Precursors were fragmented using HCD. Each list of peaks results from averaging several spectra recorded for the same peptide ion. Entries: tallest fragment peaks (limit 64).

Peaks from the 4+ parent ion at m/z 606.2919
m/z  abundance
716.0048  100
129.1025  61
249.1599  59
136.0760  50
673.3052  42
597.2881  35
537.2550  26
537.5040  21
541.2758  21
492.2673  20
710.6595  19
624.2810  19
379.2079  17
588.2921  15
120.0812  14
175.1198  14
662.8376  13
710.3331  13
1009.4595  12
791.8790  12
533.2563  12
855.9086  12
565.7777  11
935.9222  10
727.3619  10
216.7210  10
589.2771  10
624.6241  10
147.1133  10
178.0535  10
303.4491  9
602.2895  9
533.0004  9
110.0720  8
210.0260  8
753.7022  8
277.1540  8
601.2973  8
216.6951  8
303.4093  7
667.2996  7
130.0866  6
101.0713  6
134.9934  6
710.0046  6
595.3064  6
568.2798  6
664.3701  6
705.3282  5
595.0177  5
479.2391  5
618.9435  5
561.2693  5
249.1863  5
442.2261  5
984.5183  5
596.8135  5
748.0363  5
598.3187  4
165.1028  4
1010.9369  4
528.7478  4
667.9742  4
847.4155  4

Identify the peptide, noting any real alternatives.
YIKFC(cam)QEEDKSTNRPYTSR
Match confidence: 0.99
Also possible: none close

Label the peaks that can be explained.
immonium Q: 101.0713
immonium F: 120.0812
immonium Y: 136.0760
y1: 175.1198
a2: 249.1599
b2: 277.1540
y11^3: 442.2261
y17^4: 537.2550
y17^4 13C: 537.5040
y9^2: 541.2758
y10-17^2: 596.8135
y15^3: 624.2810
y15^3 13C: 624.6241
y11^2: 662.8376
y16^3: 673.3052
y17^3: 716.0048
y12^2: 727.3619
y18^3: 753.7022
y13^2: 791.8790
y14^2: 855.9086
y15^2: 935.9222
y16^2: 1009.4595